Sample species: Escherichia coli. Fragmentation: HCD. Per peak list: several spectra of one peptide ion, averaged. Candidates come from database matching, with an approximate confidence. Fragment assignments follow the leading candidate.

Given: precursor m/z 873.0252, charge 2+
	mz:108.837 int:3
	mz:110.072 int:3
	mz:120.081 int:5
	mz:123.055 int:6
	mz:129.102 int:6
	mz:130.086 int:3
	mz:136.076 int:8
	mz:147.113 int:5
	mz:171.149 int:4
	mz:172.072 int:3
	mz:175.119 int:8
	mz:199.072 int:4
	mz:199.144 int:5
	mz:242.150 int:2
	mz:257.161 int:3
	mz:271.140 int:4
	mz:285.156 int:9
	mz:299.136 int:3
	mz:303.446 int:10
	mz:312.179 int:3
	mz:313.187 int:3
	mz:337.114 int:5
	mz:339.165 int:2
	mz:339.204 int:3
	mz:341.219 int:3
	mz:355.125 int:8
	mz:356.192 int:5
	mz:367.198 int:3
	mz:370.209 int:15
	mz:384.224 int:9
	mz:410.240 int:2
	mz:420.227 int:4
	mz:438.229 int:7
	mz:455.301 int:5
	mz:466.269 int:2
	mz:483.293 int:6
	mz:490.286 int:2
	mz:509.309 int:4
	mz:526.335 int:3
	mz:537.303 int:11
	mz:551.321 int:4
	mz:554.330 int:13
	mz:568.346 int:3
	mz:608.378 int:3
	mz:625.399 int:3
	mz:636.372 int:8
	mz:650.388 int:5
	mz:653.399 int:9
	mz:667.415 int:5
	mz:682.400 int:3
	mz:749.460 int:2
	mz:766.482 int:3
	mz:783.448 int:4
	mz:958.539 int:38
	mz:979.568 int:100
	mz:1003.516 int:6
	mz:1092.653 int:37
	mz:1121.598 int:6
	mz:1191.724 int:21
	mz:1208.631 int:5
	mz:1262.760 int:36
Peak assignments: y1 +R = 175.119, y2 +H = 312.179, y6 = 682.400, y7 +T = 783.448, y9 +PV = 979.568, y9 2+ = 490.286, y10 +L = 1092.653, y11 +V = 1191.724, y12 +A = 1262.760, b2 +VV = 199.144, b3 +N = 313.187, b4 +G = 370.209, b5 +I = 483.293, b6 +A = 554.330, b7 +V = 653.399, b8 +L = 766.482, b5-NH3 = 466.269, b6-NH3 = 537.303, b7-NH3 = 636.372, b8-NH3 = 749.460, a2 = 171.149, a5 = 455.301, a6 = 526.335, a7 = 625.399, int NG = 172.072, int GIA = 242.150, int VNG = 271.140, int NGI = 285.156, int GIAV = 341.219, int NGIA = 356.192, int VNGI = 384.224, H immonium = 110.072
Leading candidate: VVNGIAVLPVTGTLVHR
Reliability: very high
PTMs: none
Molecular formula: C79H137N23O21
Matched intensity: 67%